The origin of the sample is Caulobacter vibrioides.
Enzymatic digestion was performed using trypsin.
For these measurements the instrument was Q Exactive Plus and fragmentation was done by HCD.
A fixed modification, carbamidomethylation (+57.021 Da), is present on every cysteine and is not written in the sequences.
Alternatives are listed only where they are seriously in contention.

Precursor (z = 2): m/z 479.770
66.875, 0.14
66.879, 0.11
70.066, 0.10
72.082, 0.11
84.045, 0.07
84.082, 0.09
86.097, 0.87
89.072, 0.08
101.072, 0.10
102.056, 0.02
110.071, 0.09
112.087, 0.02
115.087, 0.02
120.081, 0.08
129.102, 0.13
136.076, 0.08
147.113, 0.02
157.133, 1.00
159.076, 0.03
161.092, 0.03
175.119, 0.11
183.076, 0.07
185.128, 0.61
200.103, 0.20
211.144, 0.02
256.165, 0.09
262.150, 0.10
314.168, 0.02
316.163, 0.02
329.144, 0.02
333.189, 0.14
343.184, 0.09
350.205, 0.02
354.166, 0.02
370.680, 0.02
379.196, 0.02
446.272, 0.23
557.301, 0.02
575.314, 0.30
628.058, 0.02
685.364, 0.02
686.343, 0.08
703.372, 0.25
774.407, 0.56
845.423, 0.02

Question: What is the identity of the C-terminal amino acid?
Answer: Arginine (R).

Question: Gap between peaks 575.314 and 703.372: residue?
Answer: Spacing 128.058 -> glutamine (Q), residue mass 128.059.

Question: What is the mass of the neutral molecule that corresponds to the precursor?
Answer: Take the m/z, subtract 1.00728, multiply what remains by 2, and you get 957.525 Da.

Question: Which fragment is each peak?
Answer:
ion	m/z
Imm-E-H2O	84.045
Imm-L/I	86.097
Imm-Q	101.072
Imm-E	102.056
Imm-R-NH3	112.087
a2	157.133
internal AS	159.076
y1	175.119
b2	185.128
internal AQ	200.103
b3	256.165
y2	262.150
internal ELA	314.168
y3-NH3	316.163
internal AQE	329.144
y3	333.189
y6-H2O 2+	343.184
y7-NH3 2+	379.196
y4	446.272
y5-H2O	557.301
y5	575.314
y6-H2O	685.364
y6-NH3	686.343
y6	703.372
y7	774.407

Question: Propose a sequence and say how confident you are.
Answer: ALAQELASR (99%)